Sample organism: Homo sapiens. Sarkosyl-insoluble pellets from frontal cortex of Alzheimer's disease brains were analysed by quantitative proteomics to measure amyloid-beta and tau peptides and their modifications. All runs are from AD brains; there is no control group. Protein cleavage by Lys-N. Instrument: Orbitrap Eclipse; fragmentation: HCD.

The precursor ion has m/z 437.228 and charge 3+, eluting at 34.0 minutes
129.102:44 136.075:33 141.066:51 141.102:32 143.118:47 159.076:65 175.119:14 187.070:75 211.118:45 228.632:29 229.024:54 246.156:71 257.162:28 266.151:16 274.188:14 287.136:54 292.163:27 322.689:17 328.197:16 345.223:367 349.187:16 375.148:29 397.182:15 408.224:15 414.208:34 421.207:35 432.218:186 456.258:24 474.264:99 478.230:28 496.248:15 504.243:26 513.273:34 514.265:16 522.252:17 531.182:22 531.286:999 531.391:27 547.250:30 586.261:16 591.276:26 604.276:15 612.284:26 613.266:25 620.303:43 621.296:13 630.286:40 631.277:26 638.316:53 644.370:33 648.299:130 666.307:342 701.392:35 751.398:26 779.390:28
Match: KYETSGIGEARV [secure, 99%]
Modified residues: none
Molecular formula: C56H92N16O20
Calculated mass: 1308.6674 Da
Matched intensity: 73%
Bond coverage: 9 of 11
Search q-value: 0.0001
Protein match: Syntaxin-binding protein 1 (STXBP1, P61764)
Protein positions: 265-276
Order not shown by the fragments: K1-Y2, R11-V12
Fragment matches: {"274.19": "y(2) +RV", "345.22": "y(3) +A", "474.26": "y(4) +E", "531.29": "y(5) +G", "644.37": "y(6) +I", "322.69": "y(6)(2+)", "701.39": "y(7) +G", "292.16": "b(2) +KY", "421.21": "b(3) +E", "522.25": "b(4) +T", "666.31": "b(6) +SG", "779.39": "b(7) +I", "257.16": "y(2)-17", "328.20": "y(3)-17", "456.26": "y(4)-18", "228.63": "y(4)-18(2+)", "513.27": "y(5)-18", "514.27": "y(5)-17", "504.24": "b(4)-18", "591.28": "b(5)-18", "648.30": "b(6)-18", "638.32": "a(6)", "751.40": "a(7)", "159.08": "GE-28 internal", "187.07": "GE internal", "375.15": "ETSG internal", "414.21": "GEAR internal", "136.08": "Y immonium"}